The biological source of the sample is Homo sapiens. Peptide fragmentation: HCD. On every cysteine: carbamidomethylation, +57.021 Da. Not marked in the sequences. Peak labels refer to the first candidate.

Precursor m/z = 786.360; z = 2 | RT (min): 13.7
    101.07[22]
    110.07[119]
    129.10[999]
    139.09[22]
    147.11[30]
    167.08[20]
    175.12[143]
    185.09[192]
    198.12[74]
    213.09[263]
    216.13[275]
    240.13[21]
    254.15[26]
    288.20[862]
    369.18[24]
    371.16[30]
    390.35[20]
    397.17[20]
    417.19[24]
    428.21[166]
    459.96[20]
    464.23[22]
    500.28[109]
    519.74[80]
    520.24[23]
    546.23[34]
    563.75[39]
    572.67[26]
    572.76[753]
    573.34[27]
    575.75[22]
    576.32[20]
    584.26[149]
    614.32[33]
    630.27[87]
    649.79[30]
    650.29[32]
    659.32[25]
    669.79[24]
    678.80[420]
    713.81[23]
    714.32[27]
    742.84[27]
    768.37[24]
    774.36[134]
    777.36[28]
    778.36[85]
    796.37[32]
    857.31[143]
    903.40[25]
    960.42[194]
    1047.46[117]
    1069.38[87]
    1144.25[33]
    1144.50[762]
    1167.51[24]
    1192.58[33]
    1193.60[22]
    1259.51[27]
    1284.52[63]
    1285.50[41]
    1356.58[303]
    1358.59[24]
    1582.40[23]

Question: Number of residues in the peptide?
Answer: Peptide length = 14 residues.

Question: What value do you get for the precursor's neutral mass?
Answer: 1570.705 Da [(m/z − 1.00728) × 2].

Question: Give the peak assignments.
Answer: 175.12 -> y1+ +R | 288.20 -> y2+ +L | 500.28 -> y4+ +PD | 614.32 -> y5+ +N | 774.36 -> y6+ +C | 903.40 -> y7+ +E | 960.42 -> y8+ +G | 1047.46 -> y9+ +S | 1144.50 -> y10+ +P | 572.76 -> y10++ | 630.27 -> y11++ +D | 1356.58 -> y12+ +P | 678.80 -> y12++ | 742.84 -> y13++ +K | 216.13 -> b2+ +SK | 428.21 -> b4+ +PD | 1284.52 -> b12+ | 563.75 -> y10-H2O++ | 669.79 -> y12-H2O++ | 198.12 -> b2-H2O+ | 777.36 -> prec-H2O++ | 167.08 -> int(PS-H2O) | 185.09 -> int(PS) | 213.09 -> int(PD) | 371.16 -> int(PSGE) | 397.17 -> int(PDPS)

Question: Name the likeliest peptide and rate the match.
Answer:
* SKPDPSGECNPDLR, 0.99

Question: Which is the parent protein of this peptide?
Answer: Histone-binding protein RBBP4 (RBBP4, Q09028), residues 159 to 172.

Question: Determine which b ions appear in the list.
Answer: b2, b4 and b12.

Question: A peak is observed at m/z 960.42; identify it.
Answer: m/z 960.42, ion y8+, the last 8 residues (GECNPDLR), charge 1+.